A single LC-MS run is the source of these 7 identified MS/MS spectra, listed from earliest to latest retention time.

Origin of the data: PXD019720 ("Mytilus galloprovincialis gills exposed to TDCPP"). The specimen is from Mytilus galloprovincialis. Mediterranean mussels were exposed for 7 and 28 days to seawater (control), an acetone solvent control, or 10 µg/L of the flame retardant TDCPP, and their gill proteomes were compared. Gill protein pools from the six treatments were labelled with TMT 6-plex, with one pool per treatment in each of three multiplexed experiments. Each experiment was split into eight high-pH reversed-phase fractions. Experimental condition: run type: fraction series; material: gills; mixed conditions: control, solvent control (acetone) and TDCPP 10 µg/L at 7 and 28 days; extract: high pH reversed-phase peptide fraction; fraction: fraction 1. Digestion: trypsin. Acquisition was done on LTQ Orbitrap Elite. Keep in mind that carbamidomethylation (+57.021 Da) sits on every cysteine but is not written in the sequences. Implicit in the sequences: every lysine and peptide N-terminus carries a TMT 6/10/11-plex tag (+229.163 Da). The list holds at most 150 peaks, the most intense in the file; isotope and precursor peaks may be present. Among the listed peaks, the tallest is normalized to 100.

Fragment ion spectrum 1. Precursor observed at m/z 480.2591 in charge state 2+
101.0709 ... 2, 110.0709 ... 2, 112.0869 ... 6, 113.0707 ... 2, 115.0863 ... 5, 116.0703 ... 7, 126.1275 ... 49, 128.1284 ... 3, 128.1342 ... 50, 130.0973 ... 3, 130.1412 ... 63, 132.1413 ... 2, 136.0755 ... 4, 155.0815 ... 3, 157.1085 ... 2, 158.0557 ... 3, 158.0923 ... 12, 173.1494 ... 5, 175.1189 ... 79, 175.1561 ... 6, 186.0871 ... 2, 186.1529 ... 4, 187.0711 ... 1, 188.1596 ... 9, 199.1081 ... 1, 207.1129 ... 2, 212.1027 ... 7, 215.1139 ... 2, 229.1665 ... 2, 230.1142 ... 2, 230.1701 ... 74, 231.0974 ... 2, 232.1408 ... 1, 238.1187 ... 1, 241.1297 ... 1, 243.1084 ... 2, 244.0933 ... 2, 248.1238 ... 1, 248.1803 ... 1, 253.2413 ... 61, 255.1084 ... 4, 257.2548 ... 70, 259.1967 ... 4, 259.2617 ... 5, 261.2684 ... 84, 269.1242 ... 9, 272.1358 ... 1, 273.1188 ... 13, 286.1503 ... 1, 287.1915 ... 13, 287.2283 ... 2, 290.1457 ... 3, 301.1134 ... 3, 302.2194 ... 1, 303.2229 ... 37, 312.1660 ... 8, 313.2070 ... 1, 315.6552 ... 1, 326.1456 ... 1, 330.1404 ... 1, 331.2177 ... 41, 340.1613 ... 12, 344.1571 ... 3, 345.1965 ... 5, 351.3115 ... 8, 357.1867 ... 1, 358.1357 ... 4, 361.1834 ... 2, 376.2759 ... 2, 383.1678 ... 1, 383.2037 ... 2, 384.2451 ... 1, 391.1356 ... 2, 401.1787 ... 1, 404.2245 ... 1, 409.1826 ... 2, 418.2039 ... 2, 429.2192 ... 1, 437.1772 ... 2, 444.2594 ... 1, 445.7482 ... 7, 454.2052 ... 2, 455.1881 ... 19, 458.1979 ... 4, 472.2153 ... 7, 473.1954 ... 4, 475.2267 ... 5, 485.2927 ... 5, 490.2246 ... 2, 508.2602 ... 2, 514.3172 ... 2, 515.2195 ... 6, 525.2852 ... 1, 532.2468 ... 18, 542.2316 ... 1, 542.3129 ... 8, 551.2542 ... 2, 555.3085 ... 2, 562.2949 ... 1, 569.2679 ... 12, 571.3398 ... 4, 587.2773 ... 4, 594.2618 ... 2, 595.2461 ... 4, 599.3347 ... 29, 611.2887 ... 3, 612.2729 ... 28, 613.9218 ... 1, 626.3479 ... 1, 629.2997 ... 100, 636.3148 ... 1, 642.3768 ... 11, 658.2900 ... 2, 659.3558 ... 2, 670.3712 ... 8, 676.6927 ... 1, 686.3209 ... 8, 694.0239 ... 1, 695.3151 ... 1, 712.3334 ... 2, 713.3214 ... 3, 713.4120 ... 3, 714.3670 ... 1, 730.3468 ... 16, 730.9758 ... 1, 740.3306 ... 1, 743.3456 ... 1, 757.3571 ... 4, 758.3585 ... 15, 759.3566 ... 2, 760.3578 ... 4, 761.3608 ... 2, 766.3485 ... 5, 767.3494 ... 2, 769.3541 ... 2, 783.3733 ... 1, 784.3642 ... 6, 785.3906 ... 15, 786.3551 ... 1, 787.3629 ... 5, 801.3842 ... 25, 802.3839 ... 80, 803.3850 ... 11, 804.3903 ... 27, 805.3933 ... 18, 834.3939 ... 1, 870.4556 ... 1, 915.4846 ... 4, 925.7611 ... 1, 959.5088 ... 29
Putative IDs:
1) TPGGGADR, very high, 99%
Mods: only the fixed ones; Precursor error: +0.2 ppm; Neutral mass: 958.504 Da
Fragment assignments: 175.1189 y(1), 290.1457 y(2), 361.1834 y(3), 418.2039 y(4), 475.2267 y(5), 238.1187 y(5)++, 532.2468 y(6), 629.2997 y(7), 331.2177 b(1), 485.2927 b(3), 542.3129 b(4), 599.3347 b(5), 670.3712 b(6), 157.1085 y(1)-H2O, 158.0923 y(1)-NH3, 272.1358 y(2)-H2O, 273.1188 y(2)-NH3, 344.1571 y(3)-NH3, 401.1787 y(4)-NH3, 458.1979 y(5)-NH3, 515.2195 y(6)-NH3, 611.2887 y(7)-H2O, 612.2729 y(7)-NH3, 303.2229 a(1), 514.3172 a(4), 571.3398 a(5), 642.3768 a(6), 959.5088 p, 186.0871 internal-GGA, 212.1027 internal-PGG, 243.1084 internal-GGGA, 244.0933 internal-GAD, 269.1242 internal-PGGG, 301.1134 internal-GGAD, 340.1613 internal-PGGGA, 455.1881 internal-PGGGAD, 112.0869 immonium R-NH3, 230.1701 whole tag, 126.1275 reporter, 128.1284 reporter, 128.1342 reporter, 130.1412 reporter

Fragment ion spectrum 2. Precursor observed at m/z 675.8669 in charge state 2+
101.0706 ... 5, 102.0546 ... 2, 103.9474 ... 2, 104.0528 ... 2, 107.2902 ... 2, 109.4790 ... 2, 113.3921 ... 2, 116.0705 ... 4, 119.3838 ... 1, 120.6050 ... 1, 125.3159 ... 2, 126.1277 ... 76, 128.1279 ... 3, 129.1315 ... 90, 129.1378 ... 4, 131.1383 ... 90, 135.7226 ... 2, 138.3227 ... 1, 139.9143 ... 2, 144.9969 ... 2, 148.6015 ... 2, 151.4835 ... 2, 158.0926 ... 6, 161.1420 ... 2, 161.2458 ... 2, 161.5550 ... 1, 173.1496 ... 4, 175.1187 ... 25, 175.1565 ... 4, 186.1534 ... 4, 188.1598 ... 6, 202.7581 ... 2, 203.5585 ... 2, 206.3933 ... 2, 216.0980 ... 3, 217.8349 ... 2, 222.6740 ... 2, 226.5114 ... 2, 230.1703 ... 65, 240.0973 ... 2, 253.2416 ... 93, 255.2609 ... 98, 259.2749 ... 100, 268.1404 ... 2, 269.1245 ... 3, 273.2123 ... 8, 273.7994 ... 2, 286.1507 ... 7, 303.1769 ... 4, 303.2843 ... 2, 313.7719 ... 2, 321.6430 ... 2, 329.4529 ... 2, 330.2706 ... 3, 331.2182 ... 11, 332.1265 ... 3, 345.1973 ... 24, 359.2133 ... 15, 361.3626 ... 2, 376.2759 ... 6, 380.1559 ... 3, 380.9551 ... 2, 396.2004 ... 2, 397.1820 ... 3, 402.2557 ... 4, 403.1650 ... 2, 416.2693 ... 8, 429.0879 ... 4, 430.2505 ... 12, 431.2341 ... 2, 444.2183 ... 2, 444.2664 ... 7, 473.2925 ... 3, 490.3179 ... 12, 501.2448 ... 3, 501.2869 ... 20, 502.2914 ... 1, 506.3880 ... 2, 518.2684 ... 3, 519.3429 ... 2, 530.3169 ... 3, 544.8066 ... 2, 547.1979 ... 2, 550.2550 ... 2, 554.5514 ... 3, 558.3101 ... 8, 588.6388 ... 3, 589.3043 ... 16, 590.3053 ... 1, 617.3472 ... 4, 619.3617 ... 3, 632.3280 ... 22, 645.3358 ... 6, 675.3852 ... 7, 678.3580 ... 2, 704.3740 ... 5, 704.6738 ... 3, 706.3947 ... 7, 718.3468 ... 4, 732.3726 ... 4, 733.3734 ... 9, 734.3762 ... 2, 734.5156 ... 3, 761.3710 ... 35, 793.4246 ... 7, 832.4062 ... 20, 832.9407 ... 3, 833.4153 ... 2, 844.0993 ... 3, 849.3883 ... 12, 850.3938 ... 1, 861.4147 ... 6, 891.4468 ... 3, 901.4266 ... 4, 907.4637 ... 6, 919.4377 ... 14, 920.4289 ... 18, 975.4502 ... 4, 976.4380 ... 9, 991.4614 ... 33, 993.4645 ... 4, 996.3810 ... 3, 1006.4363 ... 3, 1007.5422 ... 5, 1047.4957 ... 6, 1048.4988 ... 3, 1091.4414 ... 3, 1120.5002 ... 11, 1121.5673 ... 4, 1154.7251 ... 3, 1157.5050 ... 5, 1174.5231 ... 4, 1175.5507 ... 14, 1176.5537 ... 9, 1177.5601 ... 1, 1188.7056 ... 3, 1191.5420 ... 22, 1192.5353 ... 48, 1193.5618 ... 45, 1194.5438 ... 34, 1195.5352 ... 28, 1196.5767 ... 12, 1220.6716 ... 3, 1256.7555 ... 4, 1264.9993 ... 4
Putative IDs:
1) DVNSSENK, high, 90%
Mods: only the fixed ones; Precursor error: -0.0 ppm; Neutral mass: 1349.719 Da
Fragment assignments: 376.2759 y(1), 490.3179 y(2), 619.3617 y(3), 706.3947 y(4), 793.4246 y(5), 907.4637 y(6), 345.1973 b(1), 444.2664 b(2), 558.3101 b(3), 645.3358 b(4), 732.3726 b(5), 861.4147 b(6), 975.4502 b(7), 473.2925 y(2)-NH3, 416.2693 a(2), 530.3169 a(3), 617.3472 a(4), 704.3740 a(5), 833.4153 a(6), 102.0546 immonium E, 230.1703 whole tag, 126.1277 reporter, 128.1279 reporter, 129.1315 reporter, 129.1378 reporter, 131.1383 reporter
Probably mixed in: EAAMEASQQR, charge 2, m/z 675.34; its peaks: 175.1187 y(1), 303.1769 y(2), 430.2505 b(2), 431.2341 y(3), 501.2869 b(3), 518.2684 y(4), 589.3043 y(5), 632.3280 b(4), 718.3468 y(6), 761.3710 b(5), 832.4062 b(6), 849.3883 y(7), 919.4377 b(7), 920.4289 y(8), 991.4614 y(9), 1047.4957 b(8), 1175.5507 b(9)

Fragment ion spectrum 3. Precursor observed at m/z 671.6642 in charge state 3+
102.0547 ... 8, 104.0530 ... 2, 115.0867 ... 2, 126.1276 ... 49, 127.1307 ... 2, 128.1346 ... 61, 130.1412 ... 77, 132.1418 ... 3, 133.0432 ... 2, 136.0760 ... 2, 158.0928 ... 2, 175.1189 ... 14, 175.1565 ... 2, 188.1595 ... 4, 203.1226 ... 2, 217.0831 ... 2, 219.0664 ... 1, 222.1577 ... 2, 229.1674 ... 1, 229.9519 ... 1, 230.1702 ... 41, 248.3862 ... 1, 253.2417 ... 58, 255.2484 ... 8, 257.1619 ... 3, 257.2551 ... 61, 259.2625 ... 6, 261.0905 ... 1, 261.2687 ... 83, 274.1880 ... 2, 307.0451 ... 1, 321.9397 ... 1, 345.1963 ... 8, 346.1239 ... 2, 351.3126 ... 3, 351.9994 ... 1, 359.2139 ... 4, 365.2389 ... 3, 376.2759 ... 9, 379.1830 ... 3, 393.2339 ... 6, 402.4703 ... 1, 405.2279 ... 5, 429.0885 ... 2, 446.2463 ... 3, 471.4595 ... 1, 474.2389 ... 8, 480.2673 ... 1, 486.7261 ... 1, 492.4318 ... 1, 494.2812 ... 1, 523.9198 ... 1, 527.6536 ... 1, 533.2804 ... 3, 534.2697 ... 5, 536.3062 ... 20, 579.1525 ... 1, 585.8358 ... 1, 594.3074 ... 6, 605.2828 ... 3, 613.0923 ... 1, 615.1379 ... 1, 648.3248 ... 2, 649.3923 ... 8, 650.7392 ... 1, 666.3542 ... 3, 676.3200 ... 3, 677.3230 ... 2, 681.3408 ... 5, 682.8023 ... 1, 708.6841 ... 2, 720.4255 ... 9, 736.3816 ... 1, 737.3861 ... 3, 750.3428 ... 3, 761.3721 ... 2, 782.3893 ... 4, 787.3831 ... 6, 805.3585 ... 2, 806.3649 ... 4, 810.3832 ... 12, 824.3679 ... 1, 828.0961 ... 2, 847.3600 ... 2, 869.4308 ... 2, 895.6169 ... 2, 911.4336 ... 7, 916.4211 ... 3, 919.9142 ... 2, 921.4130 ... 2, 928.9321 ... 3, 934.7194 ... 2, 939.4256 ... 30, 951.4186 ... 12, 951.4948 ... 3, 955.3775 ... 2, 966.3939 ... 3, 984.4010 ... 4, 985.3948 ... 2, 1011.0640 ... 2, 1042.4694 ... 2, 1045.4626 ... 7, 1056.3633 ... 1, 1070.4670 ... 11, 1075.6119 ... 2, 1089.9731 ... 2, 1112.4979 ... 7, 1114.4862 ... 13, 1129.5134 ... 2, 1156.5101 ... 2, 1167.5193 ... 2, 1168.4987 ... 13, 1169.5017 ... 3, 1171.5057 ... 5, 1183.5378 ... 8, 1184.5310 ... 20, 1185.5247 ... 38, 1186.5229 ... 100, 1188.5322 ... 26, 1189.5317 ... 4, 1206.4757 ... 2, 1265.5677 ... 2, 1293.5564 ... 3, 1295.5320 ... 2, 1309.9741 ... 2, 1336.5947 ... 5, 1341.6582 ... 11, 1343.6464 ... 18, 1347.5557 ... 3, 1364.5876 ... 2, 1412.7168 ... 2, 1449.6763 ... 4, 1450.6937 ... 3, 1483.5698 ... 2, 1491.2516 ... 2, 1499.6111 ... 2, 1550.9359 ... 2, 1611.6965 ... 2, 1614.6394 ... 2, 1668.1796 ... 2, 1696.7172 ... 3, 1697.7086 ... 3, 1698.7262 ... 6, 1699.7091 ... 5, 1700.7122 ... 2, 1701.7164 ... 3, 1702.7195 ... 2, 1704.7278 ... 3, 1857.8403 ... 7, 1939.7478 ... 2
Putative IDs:
1) ESSRDEECAAICK, high, 90%
Mods: only the fixed ones; Precursor error: -0.0 ppm; Neutral mass: 2011.971 Da
Fragment assignments: 376.2759 y(1), 536.3062 y(2), 649.3923 y(3), 720.4255 y(4), 951.4948 y(6), 605.2828 y(8)++, 359.2139 b(1), 446.2463 b(2), 533.2804 b(3), 345.1963 b(4)++, 1293.5564 b(9), 1364.5876 b(10), 682.8023 b(10)++, 787.3831 b(5)-NH3, 916.4211 b(6)-NH3, 1045.4626 b(7)-NH3, 1347.5557 b(10)-NH3, 1265.5677 a(9), 1336.5947 a(10), 102.0547 immonium E, 133.0432 immonium C(cam), 230.1702 whole tag, 126.1276 reporter, 127.1307 reporter, 128.1346 reporter, 130.1412 reporter

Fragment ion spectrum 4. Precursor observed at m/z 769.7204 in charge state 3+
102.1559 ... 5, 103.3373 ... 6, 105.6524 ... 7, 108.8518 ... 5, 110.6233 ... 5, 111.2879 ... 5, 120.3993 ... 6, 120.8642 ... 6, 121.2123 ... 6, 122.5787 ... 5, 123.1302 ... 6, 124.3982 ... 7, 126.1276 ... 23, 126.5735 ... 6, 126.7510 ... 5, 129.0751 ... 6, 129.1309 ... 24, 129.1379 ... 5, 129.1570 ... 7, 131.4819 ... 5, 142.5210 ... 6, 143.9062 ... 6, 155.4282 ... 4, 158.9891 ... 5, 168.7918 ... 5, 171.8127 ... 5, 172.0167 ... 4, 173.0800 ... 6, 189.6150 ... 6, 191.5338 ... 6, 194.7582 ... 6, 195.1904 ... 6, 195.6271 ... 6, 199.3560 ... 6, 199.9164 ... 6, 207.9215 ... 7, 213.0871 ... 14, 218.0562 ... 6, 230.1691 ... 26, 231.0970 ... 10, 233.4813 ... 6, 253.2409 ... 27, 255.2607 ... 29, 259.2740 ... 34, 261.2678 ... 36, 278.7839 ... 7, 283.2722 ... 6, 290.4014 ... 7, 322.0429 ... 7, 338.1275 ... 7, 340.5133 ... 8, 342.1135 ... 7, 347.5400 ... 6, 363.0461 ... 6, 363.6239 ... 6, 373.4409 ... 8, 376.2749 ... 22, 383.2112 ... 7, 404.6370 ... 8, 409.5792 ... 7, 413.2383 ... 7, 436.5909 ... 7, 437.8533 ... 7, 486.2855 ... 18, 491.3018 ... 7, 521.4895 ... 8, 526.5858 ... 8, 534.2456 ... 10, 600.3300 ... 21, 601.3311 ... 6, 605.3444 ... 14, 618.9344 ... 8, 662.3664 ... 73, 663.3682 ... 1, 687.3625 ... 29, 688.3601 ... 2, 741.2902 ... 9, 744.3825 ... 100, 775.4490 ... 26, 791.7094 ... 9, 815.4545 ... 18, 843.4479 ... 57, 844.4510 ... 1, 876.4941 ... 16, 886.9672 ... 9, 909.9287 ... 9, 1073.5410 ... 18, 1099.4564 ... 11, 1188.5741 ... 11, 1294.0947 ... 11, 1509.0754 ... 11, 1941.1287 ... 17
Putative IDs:
1) AANNSGVTENDETLGNDK, very high, 99%
Mods: only the fixed ones; Precursor error: +0.1 ppm; Neutral mass: 2306.139 Da
Fragment assignments: 376.2749 y(1), 491.3018 y(2), 605.3444 y(3), 662.3664 y(4), 775.4490 y(5), 876.4941 y(6), 486.2855 b(3), 600.3300 b(4), 687.3625 b(5), 744.3825 b(6), 843.4479 b(7), 1073.5410 b(9), 815.4545 a(7), 230.1691 whole tag, 126.1276 reporter, 129.1309 reporter, 129.1379 reporter, 601.3311 b(4) isotope, 663.3682 y(4) isotope, 688.3601 b(5) isotope, 844.4510 b(7) isotope

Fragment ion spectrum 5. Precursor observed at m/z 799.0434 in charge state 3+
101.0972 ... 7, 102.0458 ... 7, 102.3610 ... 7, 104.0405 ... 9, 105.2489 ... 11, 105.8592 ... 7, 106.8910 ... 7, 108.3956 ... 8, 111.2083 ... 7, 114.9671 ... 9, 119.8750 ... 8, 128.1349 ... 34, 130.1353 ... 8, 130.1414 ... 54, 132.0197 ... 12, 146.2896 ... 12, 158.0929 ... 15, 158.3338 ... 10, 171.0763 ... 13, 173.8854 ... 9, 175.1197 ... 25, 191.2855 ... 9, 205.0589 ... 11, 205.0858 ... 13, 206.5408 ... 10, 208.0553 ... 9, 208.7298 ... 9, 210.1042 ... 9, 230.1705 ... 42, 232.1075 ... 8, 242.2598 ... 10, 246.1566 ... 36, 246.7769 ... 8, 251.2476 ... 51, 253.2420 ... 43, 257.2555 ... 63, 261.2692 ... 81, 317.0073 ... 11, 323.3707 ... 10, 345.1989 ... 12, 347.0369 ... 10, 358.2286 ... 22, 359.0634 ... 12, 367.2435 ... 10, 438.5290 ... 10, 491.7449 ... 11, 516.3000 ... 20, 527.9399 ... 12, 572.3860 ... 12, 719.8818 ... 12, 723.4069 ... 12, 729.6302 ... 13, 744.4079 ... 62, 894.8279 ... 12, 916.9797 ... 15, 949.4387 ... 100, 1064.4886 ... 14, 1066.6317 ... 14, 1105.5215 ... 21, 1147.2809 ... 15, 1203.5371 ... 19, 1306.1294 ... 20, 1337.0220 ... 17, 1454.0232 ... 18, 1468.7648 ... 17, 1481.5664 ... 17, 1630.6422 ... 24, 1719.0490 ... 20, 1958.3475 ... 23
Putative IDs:
1) QASLDMNDADRPYGEQEAR, high, 90%
Mods: only the fixed ones; Precursor error: +0.5 ppm; Neutral mass: 2394.108 Da
Fragment assignments: 175.1197 y(1), 246.1566 y(2), 949.4387 y(8), 1105.5215 y(9), 358.2286 b(1), 516.3000 b(3), 744.4079 b(5), 158.0929 y(1)-NH3, 1203.5371 y(10)-NH3, 230.1705 whole tag, 128.1349 reporter, 130.1353 reporter, 130.1414 reporter

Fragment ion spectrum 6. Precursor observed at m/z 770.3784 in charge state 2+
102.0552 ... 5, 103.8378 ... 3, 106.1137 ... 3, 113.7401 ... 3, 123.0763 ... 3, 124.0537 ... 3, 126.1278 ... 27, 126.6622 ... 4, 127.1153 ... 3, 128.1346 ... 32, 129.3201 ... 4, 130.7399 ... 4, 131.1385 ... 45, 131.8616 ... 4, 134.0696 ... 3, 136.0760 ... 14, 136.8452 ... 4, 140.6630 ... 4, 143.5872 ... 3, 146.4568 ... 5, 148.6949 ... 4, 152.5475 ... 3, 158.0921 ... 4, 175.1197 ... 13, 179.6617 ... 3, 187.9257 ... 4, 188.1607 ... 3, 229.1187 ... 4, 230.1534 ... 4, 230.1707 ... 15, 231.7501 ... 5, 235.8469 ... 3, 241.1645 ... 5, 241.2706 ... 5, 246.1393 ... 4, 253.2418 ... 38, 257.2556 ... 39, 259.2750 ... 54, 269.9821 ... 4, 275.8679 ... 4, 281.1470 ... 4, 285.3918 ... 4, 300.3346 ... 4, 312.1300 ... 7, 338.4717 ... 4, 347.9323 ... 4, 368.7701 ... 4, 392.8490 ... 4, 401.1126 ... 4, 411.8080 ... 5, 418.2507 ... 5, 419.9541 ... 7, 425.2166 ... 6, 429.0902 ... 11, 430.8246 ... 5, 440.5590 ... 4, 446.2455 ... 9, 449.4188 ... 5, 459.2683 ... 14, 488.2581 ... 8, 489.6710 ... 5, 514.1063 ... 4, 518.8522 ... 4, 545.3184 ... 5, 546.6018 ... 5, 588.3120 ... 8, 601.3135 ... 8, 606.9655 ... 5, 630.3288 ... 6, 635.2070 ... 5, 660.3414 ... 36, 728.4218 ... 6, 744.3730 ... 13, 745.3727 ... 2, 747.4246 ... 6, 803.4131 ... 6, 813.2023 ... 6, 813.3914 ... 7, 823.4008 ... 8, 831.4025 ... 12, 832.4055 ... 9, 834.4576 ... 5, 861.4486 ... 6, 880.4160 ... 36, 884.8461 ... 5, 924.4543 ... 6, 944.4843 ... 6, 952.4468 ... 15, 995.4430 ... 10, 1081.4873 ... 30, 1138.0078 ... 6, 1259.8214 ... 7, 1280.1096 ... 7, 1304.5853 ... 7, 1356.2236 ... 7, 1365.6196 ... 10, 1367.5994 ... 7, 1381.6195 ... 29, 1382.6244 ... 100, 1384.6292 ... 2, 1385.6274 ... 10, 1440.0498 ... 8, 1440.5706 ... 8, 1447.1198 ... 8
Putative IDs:
1) SEVDYEEIGNR, very high, 99%
Mods: only the fixed ones; Precursor error: +0.4 ppm; Neutral mass: 1538.742 Da
Fragment assignments: 175.1197 y(1), 459.2683 y(4), 588.3120 y(5), 880.4160 y(7), 995.4430 y(8), 446.2455 b(2), 545.3184 b(3), 660.3414 b(4), 823.4008 b(5), 952.4468 b(6), 1081.4873 b(7), 158.0921 y(1)-NH3, 418.2507 a(2), 924.4543 a(6), 102.0552 immonium E, 136.0760 immonium Y, 230.1707 whole tag, 126.1278 reporter, 128.1346 reporter, 131.1385 reporter

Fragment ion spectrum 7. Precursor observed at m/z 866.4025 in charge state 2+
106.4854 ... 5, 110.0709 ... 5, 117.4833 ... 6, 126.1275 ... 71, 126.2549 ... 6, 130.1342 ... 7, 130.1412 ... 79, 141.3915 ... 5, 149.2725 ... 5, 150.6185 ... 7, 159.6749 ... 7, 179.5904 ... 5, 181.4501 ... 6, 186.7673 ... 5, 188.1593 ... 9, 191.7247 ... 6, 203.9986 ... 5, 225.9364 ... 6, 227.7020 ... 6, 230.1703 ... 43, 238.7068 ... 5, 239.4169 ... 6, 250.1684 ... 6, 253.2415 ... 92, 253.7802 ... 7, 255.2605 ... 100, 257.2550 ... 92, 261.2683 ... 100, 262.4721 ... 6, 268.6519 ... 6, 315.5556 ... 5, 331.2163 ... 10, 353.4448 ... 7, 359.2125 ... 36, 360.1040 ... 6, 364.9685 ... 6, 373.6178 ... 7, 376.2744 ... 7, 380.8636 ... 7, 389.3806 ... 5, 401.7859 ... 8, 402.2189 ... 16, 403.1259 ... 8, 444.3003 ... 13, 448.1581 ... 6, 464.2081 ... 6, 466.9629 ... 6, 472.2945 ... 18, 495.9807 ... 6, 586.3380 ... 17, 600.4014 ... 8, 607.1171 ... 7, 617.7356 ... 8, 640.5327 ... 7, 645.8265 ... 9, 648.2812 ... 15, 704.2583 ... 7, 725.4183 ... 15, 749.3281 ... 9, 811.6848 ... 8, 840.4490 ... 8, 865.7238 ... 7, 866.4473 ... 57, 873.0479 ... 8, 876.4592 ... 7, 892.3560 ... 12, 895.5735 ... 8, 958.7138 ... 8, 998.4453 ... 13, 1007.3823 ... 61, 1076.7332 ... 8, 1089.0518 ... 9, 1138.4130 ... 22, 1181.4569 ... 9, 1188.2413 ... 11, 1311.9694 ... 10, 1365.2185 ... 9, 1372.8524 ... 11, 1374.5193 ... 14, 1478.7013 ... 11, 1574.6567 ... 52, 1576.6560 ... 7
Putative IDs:
1) GDMDEDDMAFK, high, 90%
Mods: only the fixed ones; Precursor error: +0.4 ppm; Neutral mass: 1730.790 Da
Fragment assignments: 376.2744 y(1), 725.4183 y(4), 840.4490 y(5), 402.2189 b(2), 648.2812 b(4), 892.3560 b(6), 1007.3823 b(7), 1138.4130 b(8), 230.1703 whole tag, 126.1275 reporter, 130.1342 reporter, 130.1412 reporter